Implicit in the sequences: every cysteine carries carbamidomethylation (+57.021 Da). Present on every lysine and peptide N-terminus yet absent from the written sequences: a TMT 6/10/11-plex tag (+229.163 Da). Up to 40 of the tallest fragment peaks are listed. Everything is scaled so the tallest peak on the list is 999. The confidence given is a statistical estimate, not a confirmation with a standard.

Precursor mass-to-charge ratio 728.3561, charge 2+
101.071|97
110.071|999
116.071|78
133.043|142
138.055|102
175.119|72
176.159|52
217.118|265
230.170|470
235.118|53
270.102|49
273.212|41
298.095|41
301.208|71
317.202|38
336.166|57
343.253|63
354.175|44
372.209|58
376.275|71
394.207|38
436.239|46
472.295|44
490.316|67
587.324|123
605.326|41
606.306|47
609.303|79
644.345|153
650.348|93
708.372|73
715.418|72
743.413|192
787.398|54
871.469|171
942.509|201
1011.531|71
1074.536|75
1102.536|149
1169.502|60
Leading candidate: IEDGVQACHPT
Chance of being right: 0.99
Modified residues: only the fixed ones
Cleavages seen: 9 of 10
Protein's organism: Equus caballus
Neutral mass: 1454.698 Da
Cleavage: one end was not made by the enzyme
Order not fixed by the main ion series: P10-T11
Annotated peaks: immonium Q 101.071, immonium H 110.071, immonium C(cam) 133.043, y2 217.118, tag ion 230.170, int HP 235.118, int CH-CO 270.102, int CH 298.095, y3-H2O 336.166, b1 343.253, y3 354.175, b2 472.295, b3 587.324, b4 644.345, a5 715.418, b5 743.413, b6 871.469, b7 942.509, a8 1074.536, b8 1102.536

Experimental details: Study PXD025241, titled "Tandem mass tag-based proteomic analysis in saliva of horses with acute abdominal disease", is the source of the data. This sample is of Equus caballus origin. Conditions of this sample: material: saliva; mixed conditions: acute abdominal disease and healthy horses with pooled internal standard. The proteins underwent trypsin digestion. The experiment used Q Exactive Plus as its mass spectrometer.